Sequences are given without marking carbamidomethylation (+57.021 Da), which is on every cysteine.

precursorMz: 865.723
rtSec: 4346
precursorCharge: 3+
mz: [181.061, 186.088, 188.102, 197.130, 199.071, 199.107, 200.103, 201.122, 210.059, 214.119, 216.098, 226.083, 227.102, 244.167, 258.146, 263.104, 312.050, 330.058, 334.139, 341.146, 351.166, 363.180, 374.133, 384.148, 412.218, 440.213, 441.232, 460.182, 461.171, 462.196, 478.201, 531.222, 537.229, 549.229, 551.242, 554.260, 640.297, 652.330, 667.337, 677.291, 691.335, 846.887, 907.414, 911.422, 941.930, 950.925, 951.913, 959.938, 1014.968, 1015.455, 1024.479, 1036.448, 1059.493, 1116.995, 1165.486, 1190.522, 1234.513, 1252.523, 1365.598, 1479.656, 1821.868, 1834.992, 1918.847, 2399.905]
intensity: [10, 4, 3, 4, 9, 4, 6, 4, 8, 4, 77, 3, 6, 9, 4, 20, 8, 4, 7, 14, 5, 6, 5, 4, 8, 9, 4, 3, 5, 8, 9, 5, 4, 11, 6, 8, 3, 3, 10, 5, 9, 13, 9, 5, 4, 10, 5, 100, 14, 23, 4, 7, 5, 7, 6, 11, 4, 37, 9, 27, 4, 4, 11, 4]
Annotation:
y6	691.335
y8	907.414
y9	1036.448
y10	1165.486
y11	1252.523
y12	1365.598
y13	1479.656
y15++	846.887
y16++	911.422
y17	1918.847
y17++	959.938
y21++	1190.522
b2	216.098
b4	478.201
b5	549.229
b6	677.291
b19++	1059.493
b20++	1116.995
y2-H2O	258.146
y11-H2O	1234.513
y17-H2O++	950.925
y18-H2O++	1014.968
y18-NH3++	1015.455
b2-NH3	199.071
b4-H2O	460.182
b4-NH3	461.171
b5-H2O	531.222
a2	188.102
int PE-CO	199.107
int AQ	200.103
int IS	201.122
int NV	214.119
int PE	227.102
int FD	263.104
int FDA	334.139
int PEN	341.146
int PENV	440.213
int QFDA	462.196
int PENVN	554.260
int PENVNI	667.337
Ranked matches:
- SQFDAQPENVNISEESEGRDSEK | near certain
PTMs: none | Monoisotopic mass: 2594.1368 Da | Explained intensity: 81% | Bonds covered: 15 of 22 | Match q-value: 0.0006 | Protein: AMPK1_CBM domain-containing protein (CELE_F46H5.7, H2L049) | Position in protein: 144-166 | Neutral mass: 2594.147 Da

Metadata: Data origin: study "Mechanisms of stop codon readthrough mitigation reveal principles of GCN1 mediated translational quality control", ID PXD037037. The study covers Caenorhabditis elegans and Homo sapiens. The sample was digested using trypsin. For these measurements the instrument was Q Exactive HF and fragmentation was done by HCD.